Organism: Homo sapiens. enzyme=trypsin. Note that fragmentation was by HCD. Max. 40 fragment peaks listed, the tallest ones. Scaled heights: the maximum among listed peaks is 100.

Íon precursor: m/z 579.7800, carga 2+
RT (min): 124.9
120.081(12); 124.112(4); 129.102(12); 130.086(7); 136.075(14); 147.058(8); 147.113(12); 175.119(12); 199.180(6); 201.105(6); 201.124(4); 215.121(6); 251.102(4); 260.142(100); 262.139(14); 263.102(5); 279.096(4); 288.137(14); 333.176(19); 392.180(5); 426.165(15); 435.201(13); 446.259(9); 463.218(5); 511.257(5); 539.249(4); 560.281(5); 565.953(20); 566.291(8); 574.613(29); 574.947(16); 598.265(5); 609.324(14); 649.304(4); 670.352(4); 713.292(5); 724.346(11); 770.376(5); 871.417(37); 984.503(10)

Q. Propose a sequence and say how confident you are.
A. (carb)-MLFDYLADK (highly likely, 90%)

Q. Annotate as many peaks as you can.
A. 120.081 = immonium F, 129.102 = y1-H2O, 130.086 = y1-NH3, 136.075 = immonium Y, 147.058 = a1, 147.113 = y1, 215.121 = y4-NH3²⁺, 251.102 = int DY-CO, 260.142 = a2, 262.139 = y2, 263.102 = int FD, 279.096 = int DY, 288.137 = b2, 333.176 = y3, 392.180 = int DYL, 426.165 = int FDY, 435.201 = b3, 446.259 = y4, 463.218 = int DYLA, 539.249 = int LFDY, 609.324 = y5, 713.292 = b5, 724.346 = y6, 871.417 = y7, 984.503 = y8

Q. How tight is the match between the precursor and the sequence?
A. Theory gives m/z 579.7786; the error is then +2.4 ppm.

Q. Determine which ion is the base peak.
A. The peak at m/z 260.142 belongs to a2, i.e. the first 2 residues (ML), charge 1+, minus CO.

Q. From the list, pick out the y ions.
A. y1, y2, y3, y4, y5, y6, y7 and y8.

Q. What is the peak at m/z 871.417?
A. m/z 871.417 is labelled y7, which refers to the last 7 residues (FDYLADK), charge 1+.